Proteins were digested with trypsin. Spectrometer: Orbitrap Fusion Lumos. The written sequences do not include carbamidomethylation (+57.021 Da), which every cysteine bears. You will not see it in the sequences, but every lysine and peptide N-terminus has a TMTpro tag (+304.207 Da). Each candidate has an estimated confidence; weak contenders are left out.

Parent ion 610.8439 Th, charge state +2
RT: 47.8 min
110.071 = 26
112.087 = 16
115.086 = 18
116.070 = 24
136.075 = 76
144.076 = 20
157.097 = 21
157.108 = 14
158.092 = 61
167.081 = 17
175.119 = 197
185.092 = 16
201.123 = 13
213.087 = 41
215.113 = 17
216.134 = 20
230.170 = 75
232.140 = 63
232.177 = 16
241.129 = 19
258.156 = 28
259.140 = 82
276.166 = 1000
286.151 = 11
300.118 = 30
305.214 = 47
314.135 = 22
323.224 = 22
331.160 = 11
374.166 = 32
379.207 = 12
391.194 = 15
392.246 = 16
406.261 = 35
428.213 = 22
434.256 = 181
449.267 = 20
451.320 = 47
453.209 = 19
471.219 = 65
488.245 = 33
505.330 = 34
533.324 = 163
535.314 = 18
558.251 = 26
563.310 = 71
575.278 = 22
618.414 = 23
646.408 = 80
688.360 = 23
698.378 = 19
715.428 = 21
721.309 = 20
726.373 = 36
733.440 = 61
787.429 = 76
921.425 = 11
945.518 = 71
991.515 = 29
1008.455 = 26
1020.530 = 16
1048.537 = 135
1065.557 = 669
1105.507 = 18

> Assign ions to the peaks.
175.119 is y1 | 276.166 is y2 | 391.194 is y3 | 488.245 is y4 | 575.278 is y5 | 688.360 is y6 | 787.429 is y7 | 434.256 is b1 | 533.324 is b2 | 646.408 is b3 | 733.440 is b4 | 945.518 is b6 | 157.108 is y1-18 | 158.092 is y1-17 | 258.156 is y2-18 | 259.140 is y2-17 | 374.166 is y3-17 | 471.219 is y4-17 | 558.251 is y5-17 | 715.428 is b4-18 | 406.261 is a1 | 505.330 is a2 | 618.414 is a3 | 157.097 is int SP-28 | 167.081 is int SP-18 | 185.092 is int SP | 201.123 is int IS | 213.087 is int PD | 300.118 is int SPD | 314.135 is int PDT | 112.087 is immonium R-17 | 305.214 is tag ion

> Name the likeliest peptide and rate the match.
EVISPDTR - 99%